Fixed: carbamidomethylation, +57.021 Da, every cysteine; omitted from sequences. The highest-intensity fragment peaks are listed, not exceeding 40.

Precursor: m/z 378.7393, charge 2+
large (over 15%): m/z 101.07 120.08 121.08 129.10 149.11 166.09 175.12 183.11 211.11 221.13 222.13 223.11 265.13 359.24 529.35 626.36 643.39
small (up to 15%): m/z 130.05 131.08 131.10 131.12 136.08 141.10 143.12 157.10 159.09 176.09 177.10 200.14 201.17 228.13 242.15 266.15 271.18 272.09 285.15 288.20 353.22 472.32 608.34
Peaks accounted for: 643.39 -> y6, 529.35 -> y5, 359.24 -> y3, 626.36 -> y6-NH3, 175.12 -> y1, 211.11 -> b2-NH3, 228.13 -> b2, 285.15 -> b3, 288.20 -> y2, 472.32 -> y4, 200.14 -> a2, 271.18 -> y2-NH3, 242.15 -> int(GIA)
Rank 1: INGIALR
Assignment confidence: high, 98%
Next best: none
Calculated monoisotopic mass: 755.4654 Da
Cleavages seen: 6 of 6
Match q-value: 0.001
Neutral mass: 755.464 Da
Stretches of unproven order: none

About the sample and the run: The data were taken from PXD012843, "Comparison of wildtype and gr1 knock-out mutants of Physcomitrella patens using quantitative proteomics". Derived from Physcomitrium patens. Experimental condition: material: protonema; treatment: high light; time: 1 h; mixed genotypes: wild type background (plastid roGFP2 sensor line) and gr1 knockout. Protease: trypsin. Instrument: Q Exactive; fragmentation: HCD.